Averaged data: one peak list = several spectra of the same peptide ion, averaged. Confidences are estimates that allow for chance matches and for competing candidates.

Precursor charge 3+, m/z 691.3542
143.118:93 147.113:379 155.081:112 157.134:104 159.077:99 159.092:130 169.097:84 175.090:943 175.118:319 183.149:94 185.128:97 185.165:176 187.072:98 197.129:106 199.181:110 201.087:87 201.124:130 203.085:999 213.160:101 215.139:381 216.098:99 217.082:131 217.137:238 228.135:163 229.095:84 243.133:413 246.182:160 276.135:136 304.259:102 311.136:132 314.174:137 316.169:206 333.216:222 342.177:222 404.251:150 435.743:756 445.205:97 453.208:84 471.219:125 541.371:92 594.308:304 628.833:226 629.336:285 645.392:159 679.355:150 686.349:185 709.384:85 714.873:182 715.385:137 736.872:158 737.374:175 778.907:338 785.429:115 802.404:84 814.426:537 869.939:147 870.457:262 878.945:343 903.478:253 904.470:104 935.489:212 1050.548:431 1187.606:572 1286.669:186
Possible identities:
  AMIEAGAAAVHFE[Methyl]DQLASVK [0.70]
  AMIEAGAAAVHFED[Methyl]QLASVK [0.30]
The site of the modification is ambiguous.
Taxon: Escherichia coli
Ions assigned for the first candidate:
mz,ion
147.11,y1
157.13,int. LA-CO
159.08,int. AS
175.09,a2
185.13,int. LA
201.09,int. EA
203.09,b2
215.14,int. IE-CO
243.13,int. IE
246.18,y2
314.17,int. IEA
316.17,b3
333.22,y3
404.25,y4
445.21,int. MIEA
594.31,y10 2+
645.39,y6
679.36,y12 2+
714.87,y13 2+
715.39,y13 2+ iso1
778.91,y15 2+
814.43,y16 2+
869.94,y17-H2O 2+
878.95,y17 2+
903.48,y8
904.47,y8 iso1
935.49,y18 2+
1050.55,y9
1187.61,y10
1286.67,y11

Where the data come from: This one is from Escherichia coli. Fragmentation method: HCD.